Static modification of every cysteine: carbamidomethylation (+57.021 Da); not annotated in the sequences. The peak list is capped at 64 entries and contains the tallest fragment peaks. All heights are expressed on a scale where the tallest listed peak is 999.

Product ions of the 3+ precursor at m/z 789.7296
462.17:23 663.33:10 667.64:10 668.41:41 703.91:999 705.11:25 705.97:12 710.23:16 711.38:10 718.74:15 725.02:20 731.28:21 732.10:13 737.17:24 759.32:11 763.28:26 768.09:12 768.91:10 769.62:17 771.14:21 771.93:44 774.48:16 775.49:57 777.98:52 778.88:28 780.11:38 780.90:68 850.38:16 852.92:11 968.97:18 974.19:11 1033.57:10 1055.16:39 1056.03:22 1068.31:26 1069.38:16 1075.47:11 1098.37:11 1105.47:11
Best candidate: (+28.03)-TTSGGLSTTISSVGGTGTTGQSPER
How sure: 30%
Also possible: something unlisted, probability 70%
Observed mass: 2366.167 Da
Peak identities: nothing assigned

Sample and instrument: Organism of origin: Homo sapiens. Conditions of this sample: strain: HEK293; material: cells; genotype: stable BZW2 expression; extract: anti-FLAG immunoprecipitation. The enzyme used for digestion was trypsin. The instrument in this experiment was Orbitrap Fusion; ions were fragmented by CID. Fragment tolerance: 0.5 m/z.